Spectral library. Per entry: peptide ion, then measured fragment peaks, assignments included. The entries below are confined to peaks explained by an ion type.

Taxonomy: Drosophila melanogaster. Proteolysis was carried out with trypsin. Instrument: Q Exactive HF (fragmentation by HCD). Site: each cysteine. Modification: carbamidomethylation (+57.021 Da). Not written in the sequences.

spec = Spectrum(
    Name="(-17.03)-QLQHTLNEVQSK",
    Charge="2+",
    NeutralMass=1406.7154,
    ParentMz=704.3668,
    ms2=[
    (101.07, 40, "Q immonium"),
    (110.07, 100, "H immonium"),
    (129.10, 58, "y1-H2O"),
    (130.09, 34, "y1-NH3"),
    (147.11, 46, "y1"),
    (216.13, 18, "y2-H2O"),
    (234.14, 88, "y2"),
    (244.09, 15, "internal-NE"),
    (344.19, 29, "y3-H2O"),
    (345.18, 38, "y3-NH3"),
    (362.20, 38, "y3"),
    (461.27, 29, "y4"),
    (462.25, 41, "a4"),
    (474.23, 17, "b8++"),
    (490.24, 43, "b4"),
    (519.27, 35, "y9-H2O++"),
    (528.27, 37, "y9++"),
    (573.28, 18, "b5-H2O"),
    (591.29, 49, "b5"),
    (686.34, 52, "y6-H2O"),
    (695.36, 63, "precursor-H2O++"),
    (817.45, 41, "y7"),
    (818.42, 44, "b7"),
    (918.49, 74, "y8"),
    (929.45, 15, "b8-H2O"),
    (947.46, 86, "b8"),
    (1046.53, 45, "b9"),
    (1055.55, 28, "y9"),
    (1174.57, 23, "b10")
]
)
Certainty: very high, 99%

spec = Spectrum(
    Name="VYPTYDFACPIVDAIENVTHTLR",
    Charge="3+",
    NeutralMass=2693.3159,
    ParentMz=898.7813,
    ms2=[
    (199.11, 44, "internal-PT"),
    (211.14, 11, "internal-PI"),
    (235.14, 75, "a2"),
    (263.14, 20, "b2"),
    (371.17, 19, "internal-CPI"),
    (379.14, 12, "internal-FAC"),
    (389.25, 21, "y3"),
    (425.24, 34, "internal-PIVD"),
    (477.20, 61, "internal-PTYD"),
    (526.31, 32, "y4"),
    (624.27, 18, "internal-PTYDF"),
    (627.36, 52, "y5"),
    (695.30, 19, "internal-PTYDFA"),
    (726.42, 20, "y6"),
    (789.44, 66, "y14++"),
    (811.40, 15, "y21+++"),
    (840.47, 55, "y7"),
    (869.45, 32, "y15++"),
    (904.97, 19, "y16++"),
    (952.50, 11, "y8-NH3"),
    (969.51, 98, "y8"),
    (978.50, 14, "y17++"),
    (1036.01, 14, "y18++"),
    (1082.60, 45, "y9"),
    (1117.54, 16, "y19++"),
    (1153.64, 48, "y10"),
    (1216.59, 14, "y21++"),
    (1268.66, 86, "y11"),
    (1367.73, 62, "y12"),
    (1577.87, 100, "y14"),
    (1737.88, 14, "y15")
]
)
Certainty: very high, 99%

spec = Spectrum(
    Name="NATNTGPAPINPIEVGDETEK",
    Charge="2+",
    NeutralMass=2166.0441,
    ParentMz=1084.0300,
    ms2=[
    (158.09, 10, "a2"),
    (186.09, 15, "b2"),
    (216.10, 14, "internal-TN"),
    (287.13, 5, "b3"),
    (325.19, 15, "internal-PIN"),
    (377.20, 6, "y3"),
    (383.17, 5, "b4-H2O"),
    (502.22, 12, "b5"),
    (506.25, 11, "y4"),
    (541.24, 6, "b6-H2O"),
    (559.25, 6, "b6"),
    (678.30, 55, "y6"),
    (709.33, 6, "b8-H2O"),
    (710.32, 18, "b8-NH3"),
    (720.87, 11, "y13++"),
    (777.36, 33, "y7"),
    (906.40, 28, "y8"),
    (920.45, 6, "b10-NH3"),
    (1116.54, 84, "y10"),
    (1230.59, 45, "y11"),
    (1440.72, 100, "y13"),
    (1608.81, 39, "y15"),
    (1665.82, 39, "y16")
]
)
Certainty: very high, 99%

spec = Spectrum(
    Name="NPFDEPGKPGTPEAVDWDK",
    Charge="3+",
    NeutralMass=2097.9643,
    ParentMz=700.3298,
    ms2=[
    (147.11, 23, "y1"),
    (155.08, 14, "internal-PG"),
    (159.09, 13, "W immonium"),
    (184.11, 26, "a2"),
    (186.12, 40, "internal-GK"),
    (195.08, 24, "b2-NH3"),
    (212.10, 19, "b2"),
    (256.13, 15, "internal-PGT"),
    (262.14, 24, "y2"),
    (283.18, 96, "internal-PGK"),
    (341.16, 15, "b3-H2O"),
    (342.14, 22, "b3-NH3"),
    (359.17, 14, "b3"),
    (360.16, 18, "internal-PFD"),
    (448.22, 34, "y3"),
    (480.23, 28, "y8++"),
    (512.23, 15, "internal-PEAVD"),
    (538.30, 24, "internal-PGKPGT"),
    (563.25, 28, "y4"),
    (607.79, 12, "y11++"),
    (662.31, 21, "y5"),
    (733.35, 31, "y6"),
    (748.87, 37, "y14++"),
    (749.37, 38, "y14++ isotope"),
    (804.39, 12, "y15-H2O++"),
    (804.89, 14, "y15-NH3++"),
    (862.39, 15, "y7"),
    (959.45, 64, "y8"),
    (1214.57, 100, "y11")
]
)
Certainty: very high, 99%